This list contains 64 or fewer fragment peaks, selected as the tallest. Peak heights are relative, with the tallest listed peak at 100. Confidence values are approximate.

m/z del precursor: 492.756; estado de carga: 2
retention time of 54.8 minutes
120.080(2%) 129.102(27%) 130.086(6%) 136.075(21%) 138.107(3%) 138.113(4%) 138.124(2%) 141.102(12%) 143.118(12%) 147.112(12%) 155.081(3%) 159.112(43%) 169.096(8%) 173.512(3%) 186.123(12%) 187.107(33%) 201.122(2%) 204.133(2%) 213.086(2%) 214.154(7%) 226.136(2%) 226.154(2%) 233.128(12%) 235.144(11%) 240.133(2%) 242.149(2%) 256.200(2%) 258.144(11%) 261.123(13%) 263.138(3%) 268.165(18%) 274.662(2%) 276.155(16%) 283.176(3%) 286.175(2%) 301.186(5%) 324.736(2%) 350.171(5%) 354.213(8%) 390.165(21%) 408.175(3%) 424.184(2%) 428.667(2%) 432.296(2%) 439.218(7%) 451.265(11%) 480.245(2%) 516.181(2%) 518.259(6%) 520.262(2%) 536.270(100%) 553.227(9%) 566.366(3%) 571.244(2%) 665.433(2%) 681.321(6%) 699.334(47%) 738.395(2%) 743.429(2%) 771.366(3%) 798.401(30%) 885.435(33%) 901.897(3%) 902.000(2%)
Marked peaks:
147.112	y1 +K
276.155	y2 +E
439.218	y3 +Y
536.270	y4 +P
699.334	y5 +Y
350.171	y5++
798.401	y6 +V
885.435	y7 +S
187.107	b2 +VS
286.175	b3 +V
129.102	y1-H2O
130.086	y1-NH3
258.144	y2-H2O
518.259	y4-H2O
681.321	y5-H2O
169.096	b2-H2O
268.165	b3-H2O
159.112	a2
233.128	internal-YP-CO
235.144	internal-VY-CO
261.123	internal-YP
263.138	internal-VY
390.165	internal-PYE
424.184	internal-YPY
553.227	internal-YPYE
136.075	imm. Y
Sequence: VSVYPYEK (prob. 99%)
Modified residues: none
Monoisotopic mass: 983.4964 Da
Cleavages seen: 7 of 7
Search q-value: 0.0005
Observed mass: 983.497 Da
Residues the ladder does not order: none

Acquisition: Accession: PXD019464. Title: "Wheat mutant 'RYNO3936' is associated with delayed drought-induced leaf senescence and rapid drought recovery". The sample was sourced from Triticum aestivum. Leaf TCA/acetone protein extraction, reduction, MMTS alkylation, trypsin digestion, C18 stage-tip cleanup, iTRAQ labelling, LC-MS/MS on Orbitrap Fusion. Proteins were digested with trypsin. The instrument used was Orbitrap Fusion.